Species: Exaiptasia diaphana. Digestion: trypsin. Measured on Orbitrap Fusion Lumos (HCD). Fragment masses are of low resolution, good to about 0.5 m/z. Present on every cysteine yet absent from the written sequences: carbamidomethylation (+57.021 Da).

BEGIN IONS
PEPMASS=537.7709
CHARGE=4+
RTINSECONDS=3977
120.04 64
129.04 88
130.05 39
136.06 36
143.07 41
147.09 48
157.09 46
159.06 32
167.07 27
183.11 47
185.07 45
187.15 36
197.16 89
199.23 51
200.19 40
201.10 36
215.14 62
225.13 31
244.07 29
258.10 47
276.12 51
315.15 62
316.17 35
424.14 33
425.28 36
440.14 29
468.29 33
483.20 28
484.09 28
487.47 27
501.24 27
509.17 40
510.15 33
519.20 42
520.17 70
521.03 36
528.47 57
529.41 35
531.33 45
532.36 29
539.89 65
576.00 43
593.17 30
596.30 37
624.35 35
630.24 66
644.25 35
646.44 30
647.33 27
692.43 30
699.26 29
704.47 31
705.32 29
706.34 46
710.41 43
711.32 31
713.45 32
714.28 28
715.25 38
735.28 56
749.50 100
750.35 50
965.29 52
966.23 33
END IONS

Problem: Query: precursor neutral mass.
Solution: 2147.054 Da. Working: subtract the proton mass 1.00728 from the m/z, then multiply by 4.

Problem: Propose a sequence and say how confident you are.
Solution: ELEDKIQTLIDDSEKDEK
Chance of being right: 0.99
Other contenders: none

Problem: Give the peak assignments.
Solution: [(129.04, "y(1)-H2O"), (539.89, "y(9)^2"), (215.14, "a(2)"), (735.28, "y(6)"), (965.29, "y(8)"), (276.12, "y(2)"), (147.09, "y(1)"), (519.20, "y(4)"), (596.30, "y(10)^2"), (966.23, "y(8) 13C"), (244.07, "b(4)^2"), (483.20, "y(8)^2"), (501.24, "y(4)-H2O")]

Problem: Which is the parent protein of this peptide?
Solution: Uncharacterized protein (A0A913XQA7), residues 1306 to 1323.

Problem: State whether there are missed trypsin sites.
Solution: The chain stayed uncut after K5 and K15, which makes 2.